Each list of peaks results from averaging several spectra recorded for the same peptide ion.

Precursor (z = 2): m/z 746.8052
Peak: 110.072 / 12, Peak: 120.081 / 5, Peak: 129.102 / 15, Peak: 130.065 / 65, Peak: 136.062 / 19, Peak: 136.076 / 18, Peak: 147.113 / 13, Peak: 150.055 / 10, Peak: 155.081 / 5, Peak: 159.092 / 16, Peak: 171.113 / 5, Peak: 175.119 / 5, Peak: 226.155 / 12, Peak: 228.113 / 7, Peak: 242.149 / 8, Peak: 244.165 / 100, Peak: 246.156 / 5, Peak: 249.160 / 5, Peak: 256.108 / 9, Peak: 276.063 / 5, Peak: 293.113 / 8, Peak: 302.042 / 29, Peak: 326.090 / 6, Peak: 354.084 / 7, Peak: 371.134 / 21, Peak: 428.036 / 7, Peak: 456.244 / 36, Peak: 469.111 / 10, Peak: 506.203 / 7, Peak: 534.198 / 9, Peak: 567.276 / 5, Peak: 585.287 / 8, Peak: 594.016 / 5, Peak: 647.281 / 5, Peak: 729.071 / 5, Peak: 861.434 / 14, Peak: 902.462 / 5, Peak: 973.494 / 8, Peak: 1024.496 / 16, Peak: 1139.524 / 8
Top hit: S[+79.9663]WDYLYEPDPK (99%)
Modified residues: phosphorylation on S1
Molecular formula: C67H90N13O24P
Bond coverage: 7 of 10
Protein: ATP synthase gamma chain (atpG, P0ABA6)
Residues whose order the peaks leave open: S1-W2, L5-Y6, P8-D9
Fragment ions: 244.165 is y2, 456.244 is y4, 371.134 is b3-H3PO4, 136.076 is imm(Y), 159.092 is imm(W), 1024.496 is y8, 129.102 is y1-H2O, 861.434 is y7, 147.113 is y1, 226.155 is y2-H2O, 469.111 is b3, 256.108 is b2-H3PO4, 534.198 is b4-H3PO4, 293.113 is internal YE, 585.287 is y5, 1139.524 is y9, 354.084 is b2, 326.090 is a2, 567.276 is y5-H2O, 647.281 is b5-H3PO4

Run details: Source organism: Escherichia coli. Fragmentation mode: HCD.